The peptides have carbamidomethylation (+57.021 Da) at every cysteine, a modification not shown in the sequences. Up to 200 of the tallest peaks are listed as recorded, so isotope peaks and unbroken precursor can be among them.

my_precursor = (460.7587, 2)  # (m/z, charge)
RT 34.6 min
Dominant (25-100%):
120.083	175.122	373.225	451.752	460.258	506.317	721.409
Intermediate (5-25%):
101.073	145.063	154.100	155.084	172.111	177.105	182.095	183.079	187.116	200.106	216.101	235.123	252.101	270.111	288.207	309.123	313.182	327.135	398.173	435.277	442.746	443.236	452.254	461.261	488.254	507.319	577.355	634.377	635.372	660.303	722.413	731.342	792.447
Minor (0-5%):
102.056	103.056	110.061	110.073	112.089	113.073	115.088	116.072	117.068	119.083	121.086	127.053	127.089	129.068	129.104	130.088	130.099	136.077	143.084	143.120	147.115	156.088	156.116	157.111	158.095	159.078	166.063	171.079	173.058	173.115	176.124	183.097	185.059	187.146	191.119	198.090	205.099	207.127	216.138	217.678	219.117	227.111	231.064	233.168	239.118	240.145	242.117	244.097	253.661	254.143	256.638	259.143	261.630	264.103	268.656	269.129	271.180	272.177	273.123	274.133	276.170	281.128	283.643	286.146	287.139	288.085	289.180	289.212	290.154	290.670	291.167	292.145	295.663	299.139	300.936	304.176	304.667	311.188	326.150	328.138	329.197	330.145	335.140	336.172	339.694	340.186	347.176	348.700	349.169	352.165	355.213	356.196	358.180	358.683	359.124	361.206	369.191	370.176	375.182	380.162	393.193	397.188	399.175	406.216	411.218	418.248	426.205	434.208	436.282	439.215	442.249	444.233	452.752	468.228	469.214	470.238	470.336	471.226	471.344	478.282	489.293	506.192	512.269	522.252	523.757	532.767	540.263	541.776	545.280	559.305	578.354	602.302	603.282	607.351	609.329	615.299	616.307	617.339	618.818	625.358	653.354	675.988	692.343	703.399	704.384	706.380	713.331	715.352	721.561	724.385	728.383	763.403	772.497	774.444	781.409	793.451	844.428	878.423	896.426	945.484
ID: QASGAAFIR, secure, 99%
Mods: none
Theoretical neutral mass: 919.4876 Da
Intensity explained: 51%
Backbone bonds with an ion: 8 of 8
Protein: Polyribonucleotide nucleotidyltransferase (pnp, A0A1D2KHP7)
Location: 26-34
Measured neutral mass: 919.503 Da
Ions assigned: a1 = 101.073, R-NH3 immonium = 112.089, int(AA-CO) = 115.088, int(SG-CO) = 117.068, F immonium = 120.083, F immonium isotope = 121.086, int(SG-H2O) = 127.053, int(GA) = 129.068, int(AA) = 143.084, int(SG) = 145.063, y1-H2O = 157.111, y1-NH3 = 158.095, int(AS) = 159.078, a2 = 172.111, a2 isotope = 173.115, y1 = 175.122, y1 isotope = 176.124, b2-H2O = 182.095, b2-NH3 = 183.079, b2-H2O isotope = 183.097, int(AF-CO) = 191.119, int(ASG-H2O) = 198.090, b2 = 200.106, int(ASG) = 216.101, int(AF) = 219.117, y4^2 = 253.661, a3 = 259.143, b3-H2O = 269.129, b3-NH3 = 270.111, y2-NH3 = 271.180, b3 = 287.139, y2 = 288.207, y5^2 = 289.180, y2 isotope = 289.212, int(AAF) = 290.154, b4-H2O = 326.150, b4-NH3 = 327.135, b4-NH3 isotope = 328.138, int(GAAF) = 347.176, y7^2 = 361.206, b5-H2O = 397.188, b5-NH3 = 398.173, b5-NH3 isotope = 399.175, y3-NH3 = 418.248, y3 = 435.277, y3 isotope = 436.282, precursor-H2O^2 = 451.752, precursor-H2O^2 isotope = 452.254, precursor-H2O^2 2nd isotope = 452.752, b6-H2O = 468.228, b6-NH3 = 469.214, y4-NH3 = 489.293, y4 = 506.317, y4 isotope = 507.319, y5 = 577.355, y5 isotope = 578.354, b7-H2O = 615.299, b7-H2O isotope = 616.307, y6 = 634.377, y7-H2O = 703.399, y7-NH3 = 704.384, y7 = 721.409, y7 isotope = 722.413, b8-H2O = 728.383, y8-H2O = 774.444, y8 = 792.447, y8 isotope = 793.451

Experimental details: Sample conditions: material: bacterial cells; medium: meat simulation medium; time: exponential growth phase. Proteins were subjected to digestion with trypsin. Instrument: Q Exactive HF-X, HCD.